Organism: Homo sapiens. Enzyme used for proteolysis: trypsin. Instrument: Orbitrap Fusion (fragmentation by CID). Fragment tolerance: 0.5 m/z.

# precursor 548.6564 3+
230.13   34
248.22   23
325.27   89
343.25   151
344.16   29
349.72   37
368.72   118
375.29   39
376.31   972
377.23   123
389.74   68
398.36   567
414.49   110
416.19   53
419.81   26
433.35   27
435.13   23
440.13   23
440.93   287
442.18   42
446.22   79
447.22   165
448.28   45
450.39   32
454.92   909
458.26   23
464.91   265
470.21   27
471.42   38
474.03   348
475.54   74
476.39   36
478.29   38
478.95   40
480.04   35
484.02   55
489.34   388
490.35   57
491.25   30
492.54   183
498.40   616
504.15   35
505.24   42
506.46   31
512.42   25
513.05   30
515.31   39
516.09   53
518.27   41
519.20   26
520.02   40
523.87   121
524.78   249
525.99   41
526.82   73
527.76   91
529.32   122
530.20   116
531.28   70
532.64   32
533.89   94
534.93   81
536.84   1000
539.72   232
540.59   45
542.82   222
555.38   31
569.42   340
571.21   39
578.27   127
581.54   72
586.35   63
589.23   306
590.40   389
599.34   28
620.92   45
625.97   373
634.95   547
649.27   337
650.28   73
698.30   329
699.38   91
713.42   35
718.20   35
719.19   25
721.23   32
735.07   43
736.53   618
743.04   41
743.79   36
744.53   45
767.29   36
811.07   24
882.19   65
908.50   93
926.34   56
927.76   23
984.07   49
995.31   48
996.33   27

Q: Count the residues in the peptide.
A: Residues: 11.

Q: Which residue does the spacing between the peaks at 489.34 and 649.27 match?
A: Subtraction gives 159.93, which matches the residue mass of cysteine (C) with carbamidomethylation (160.03).

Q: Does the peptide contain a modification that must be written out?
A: Yes, the peptide has a TMT 6/10/11-plex tag on the N-terminus, carbamidomethylation on C9 and a TMT 6/10/11-plex tag on K11.

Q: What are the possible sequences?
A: {"(+229.16)-ISGPNPLSC(+57.02)LK(+229.16)": "99%"}

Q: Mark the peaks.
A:
y3++ 325.27
b1 343.25
y4++ 368.72
y1 376.31
y1 iso1 377.23
b6++ 398.36
b7++ 454.92
y6-H2O++ 464.91
y6++ 474.03
y2 489.34
y2 iso1 490.35
b8++ 498.40
precursor-H2O+++ 542.82
b9-H2O++ 569.42
b9++ 578.27
b10-H2O++ 625.97
b10++ 634.95
y3 649.27
y3 iso1 650.28
b5 698.30
b5 iso1 699.38
y4 736.53
b7 908.50